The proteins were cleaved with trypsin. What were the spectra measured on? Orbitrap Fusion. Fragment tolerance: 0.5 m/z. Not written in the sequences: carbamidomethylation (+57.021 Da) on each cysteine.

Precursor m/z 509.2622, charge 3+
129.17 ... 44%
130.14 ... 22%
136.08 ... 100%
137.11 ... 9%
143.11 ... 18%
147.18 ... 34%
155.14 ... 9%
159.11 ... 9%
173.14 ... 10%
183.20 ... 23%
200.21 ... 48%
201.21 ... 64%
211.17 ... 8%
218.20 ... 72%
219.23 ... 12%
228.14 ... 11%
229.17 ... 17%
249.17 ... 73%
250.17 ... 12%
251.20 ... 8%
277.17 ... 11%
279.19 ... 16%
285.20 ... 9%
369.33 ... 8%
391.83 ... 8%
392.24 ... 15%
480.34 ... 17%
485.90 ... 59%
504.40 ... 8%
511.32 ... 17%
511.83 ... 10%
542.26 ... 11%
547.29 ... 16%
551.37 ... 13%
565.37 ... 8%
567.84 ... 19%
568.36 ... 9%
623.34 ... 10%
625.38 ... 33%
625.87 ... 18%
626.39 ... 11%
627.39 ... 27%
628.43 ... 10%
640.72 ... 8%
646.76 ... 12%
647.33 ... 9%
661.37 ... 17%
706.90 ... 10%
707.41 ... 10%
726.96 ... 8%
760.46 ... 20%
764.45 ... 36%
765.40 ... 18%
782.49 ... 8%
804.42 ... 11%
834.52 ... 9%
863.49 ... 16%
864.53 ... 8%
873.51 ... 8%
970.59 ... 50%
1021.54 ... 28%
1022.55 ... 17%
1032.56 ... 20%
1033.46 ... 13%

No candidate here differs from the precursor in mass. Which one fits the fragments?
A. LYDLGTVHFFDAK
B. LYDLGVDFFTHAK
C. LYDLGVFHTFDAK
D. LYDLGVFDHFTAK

A
Matched b and y ions stand at 13 for A, 11 for B, 11 for C and 10 for D.

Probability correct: 0.99
What each peak is: y1 (147.18), y2 (218.20), y4 (480.34), y5 (627.39), y6 (764.45), y7 (863.49), y9 (1021.54), y9²⁺ (511.32), y10²⁺ (567.84), y11²⁺ (625.38), y12²⁺ (706.90), b2 (277.17), b3 (392.24), y1-H2O (129.17), y2-H2O (200.21), y2-NH3 (201.21), a2 (249.17), immonium Y (136.08), y5 M+1 (628.43), y6 M+1 (765.40), y7 M+1 (864.53), y9 M+1 (1022.55)